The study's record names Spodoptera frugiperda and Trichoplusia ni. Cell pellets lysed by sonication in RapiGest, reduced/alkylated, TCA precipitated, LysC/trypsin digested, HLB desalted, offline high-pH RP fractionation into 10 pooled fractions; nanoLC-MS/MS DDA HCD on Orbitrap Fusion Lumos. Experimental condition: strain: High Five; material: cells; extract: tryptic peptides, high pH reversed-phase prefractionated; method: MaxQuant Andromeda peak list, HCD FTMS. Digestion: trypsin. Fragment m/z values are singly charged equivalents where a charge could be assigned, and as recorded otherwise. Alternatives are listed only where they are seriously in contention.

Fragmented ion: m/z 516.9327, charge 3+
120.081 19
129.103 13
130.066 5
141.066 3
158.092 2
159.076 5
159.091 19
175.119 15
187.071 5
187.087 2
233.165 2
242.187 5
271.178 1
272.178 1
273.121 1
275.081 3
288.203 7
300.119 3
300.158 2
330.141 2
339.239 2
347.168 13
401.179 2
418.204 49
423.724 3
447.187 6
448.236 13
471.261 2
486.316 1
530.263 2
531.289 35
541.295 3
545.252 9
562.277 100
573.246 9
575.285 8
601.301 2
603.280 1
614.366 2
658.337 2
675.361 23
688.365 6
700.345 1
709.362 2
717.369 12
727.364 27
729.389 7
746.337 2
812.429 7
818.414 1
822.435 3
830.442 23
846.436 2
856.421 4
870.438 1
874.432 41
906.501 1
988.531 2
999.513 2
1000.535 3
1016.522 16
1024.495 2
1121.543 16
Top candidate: GELKPSDFINC(cam)IR (confidence 0.99)
Mods: carbamidomethylation on C11
Formula: C67H109N19O21S
Calculated monoisotopic mass: 1547.7766 Da
Precursor mass error: -0.2 ppm
Intensity explained: 55%
Backbone bonds with an ion: 10 of 12
Marked peaks:
| m/z | ion |
|---|---|
| 175.119 | y1 |
| 288.203 | y2 |
| 448.236 | y3 |
| 562.277 | y4 |
| 675.361 | y5 |
| 822.435 | y6 |
| 1024.495 | y8 |
| 1121.543 | y9 |
| 187.071 | b2 |
| 300.158 | b3 |
| 727.364 | b7 |
| 874.432 | b8 |
| 158.092 | y1-NH3 |
| 271.178 | y2-NH3 |
| 545.252 | y4-NH3 |
| 658.337 | y5-NH3 |
| 709.362 | b7-H2O |
| 856.421 | b8-H2O |
| 159.076 | a2 |
| 846.436 | a8 |
| 242.187 | LK internal |
| 275.081 | NC(cam) internal |
| 300.119 | PSD internal |
| 339.239 | LKP internal |
| 447.187 | PSDF internal |
| 120.081 | imm. F |